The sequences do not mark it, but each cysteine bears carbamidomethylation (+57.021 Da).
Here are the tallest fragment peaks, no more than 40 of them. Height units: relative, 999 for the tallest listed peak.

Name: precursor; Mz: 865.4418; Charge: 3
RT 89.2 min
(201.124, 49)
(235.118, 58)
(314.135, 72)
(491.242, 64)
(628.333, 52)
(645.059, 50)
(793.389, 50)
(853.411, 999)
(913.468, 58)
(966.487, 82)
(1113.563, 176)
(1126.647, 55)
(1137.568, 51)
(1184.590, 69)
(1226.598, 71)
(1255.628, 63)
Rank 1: EALDKAGVEPTDIAAFIPHQANMR
Conf.: 0.90
Other contenders: -
Mods: none
Elemental formula: C113H180N32O36S
Calculated monoisotopic mass: 2593.2959 Da
Mass error: +3.0 ppm
Share of listed intensity explained: 87%
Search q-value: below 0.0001
Neutral mass: 2593.304 Da
Residues the ladder does not order: E1-A6, G7-E9, P10-D12, P18-Q20, A21-R24
Ion assignments: 235.118 -> int. PH, 314.135 -> int. PTD, 491.242 -> y4, 628.333 -> b6, 853.411 -> y7, 913.468 -> b9, 966.487 -> y8, 1113.563 -> y9, 1184.590 -> y10, 1226.598 -> b12, 1255.628 -> y11

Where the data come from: Organism(s): Microbacterium sp. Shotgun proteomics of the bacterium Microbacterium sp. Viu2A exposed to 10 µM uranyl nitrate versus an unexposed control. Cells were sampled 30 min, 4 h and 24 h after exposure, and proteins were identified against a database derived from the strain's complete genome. Recorded for this sample: strain: Viu2A. Protein cleavage by trypsin. Mass spectrometer: Q Exactive HF.